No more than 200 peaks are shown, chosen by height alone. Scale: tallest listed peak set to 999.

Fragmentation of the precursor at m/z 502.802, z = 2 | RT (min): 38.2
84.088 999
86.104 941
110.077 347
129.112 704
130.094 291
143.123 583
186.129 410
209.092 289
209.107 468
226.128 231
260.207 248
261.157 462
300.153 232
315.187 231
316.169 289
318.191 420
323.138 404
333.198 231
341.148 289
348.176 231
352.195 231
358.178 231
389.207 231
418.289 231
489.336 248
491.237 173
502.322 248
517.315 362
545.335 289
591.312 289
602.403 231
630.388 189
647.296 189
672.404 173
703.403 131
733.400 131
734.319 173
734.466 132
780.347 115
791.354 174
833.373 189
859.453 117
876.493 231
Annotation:
- 261.157: y2+
- 315.187: b3-H2O+
- 316.169: b3-NH3+
- 333.198: b3+
- 358.178: y3-NH3+
- 517.315: b5+
- 672.404: y6+
- 876.493: y8+
Ranking: {"KGFIAINNK": "high, 99%"}
Modified residues: none | Elemental formula: C46H77N13O12 | Monoisotopic mass: 1003.5815 Da | Share of listed intensity explained: 17% | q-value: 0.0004 | Precursor neutral mass: 1003.589 Da

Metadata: Experimental condition: organism: Helicobacter pylori. Peptides were generated by digestion with trypsin.